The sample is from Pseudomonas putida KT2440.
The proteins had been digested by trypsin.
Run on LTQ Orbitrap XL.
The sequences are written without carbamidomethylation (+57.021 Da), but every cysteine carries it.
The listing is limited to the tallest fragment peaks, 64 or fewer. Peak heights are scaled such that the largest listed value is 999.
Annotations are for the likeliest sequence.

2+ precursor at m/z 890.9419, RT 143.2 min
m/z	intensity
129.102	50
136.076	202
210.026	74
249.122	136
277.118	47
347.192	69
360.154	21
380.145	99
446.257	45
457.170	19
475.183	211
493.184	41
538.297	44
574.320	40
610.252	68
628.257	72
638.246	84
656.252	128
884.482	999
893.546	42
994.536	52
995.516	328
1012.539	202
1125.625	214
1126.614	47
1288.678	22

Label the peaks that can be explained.
y3	347.192
y4	446.257
y5	574.320
y8	884.482
y9	1012.539
y10	1125.625
y11	1288.678
b2	277.118
b5	656.252
y1-H2O	129.102
y9-H2O	994.536
y9-NH3	995.516
b3-H2O	360.154
b4-H2O	475.183
b5-H2O	638.246
a2	249.122
a5	628.257
int(TDY)	380.145
int(PNVQV)	538.297
Imm-Y	136.076

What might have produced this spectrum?
EFTDYIQPNVQVAEK (prob. 0.99)

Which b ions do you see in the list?
b2 and b5.

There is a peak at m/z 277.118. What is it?
The peak at m/z 277.118 comes from b2, that is, the first 2 residues (EF), charge 1+.